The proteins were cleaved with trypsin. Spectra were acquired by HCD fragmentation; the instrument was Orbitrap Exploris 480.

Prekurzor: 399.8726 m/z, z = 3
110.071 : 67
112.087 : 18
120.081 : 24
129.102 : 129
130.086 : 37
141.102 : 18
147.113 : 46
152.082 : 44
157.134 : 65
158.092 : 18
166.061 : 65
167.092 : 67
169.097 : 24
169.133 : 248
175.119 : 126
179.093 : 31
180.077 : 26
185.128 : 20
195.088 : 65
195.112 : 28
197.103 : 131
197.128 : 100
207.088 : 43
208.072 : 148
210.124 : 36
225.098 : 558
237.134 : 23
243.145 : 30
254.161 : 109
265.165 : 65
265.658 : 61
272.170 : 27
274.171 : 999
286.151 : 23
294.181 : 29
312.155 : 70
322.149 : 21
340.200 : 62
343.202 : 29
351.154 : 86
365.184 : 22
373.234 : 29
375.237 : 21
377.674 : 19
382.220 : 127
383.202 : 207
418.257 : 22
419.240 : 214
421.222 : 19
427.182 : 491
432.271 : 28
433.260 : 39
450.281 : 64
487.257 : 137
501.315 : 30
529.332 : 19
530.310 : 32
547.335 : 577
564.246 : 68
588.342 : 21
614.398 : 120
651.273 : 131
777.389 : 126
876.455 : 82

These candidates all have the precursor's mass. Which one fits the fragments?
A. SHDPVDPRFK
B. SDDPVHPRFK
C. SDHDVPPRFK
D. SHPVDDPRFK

D: SHPVDDPRFK. Matched b and y ions per candidate: 8 for A, 6 for B, 6 for C and 12 for D.

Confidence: high
Fragment ions:
* 274.171 = y4(2+)
* 547.335 = y4
* 225.098 = b2
* 427.182 = PVDD internal
* 169.133 = PV-28 internal
* 487.257 = y8(2+)
* 651.273 = b6
* 197.103 = a2
* 129.102 = y1-18
* 777.389 = y6
* 254.161 = PR internal
* 197.128 = PV internal
* 876.455 = y7
* 312.155 = PVD internal
* 110.071 = imm H
* 450.281 = y3
* 265.658 = y4-17(2+)
* 147.113 = y1
* 207.088 = b2-18
* 433.260 = y3-17
* 130.086 = y1-17
* 530.310 = y4-17
* 294.181 = y2
* 432.271 = y3-18
* 120.081 = imm F
* 322.149 = b3
* 421.222 = b4
* 112.087 = imm R-17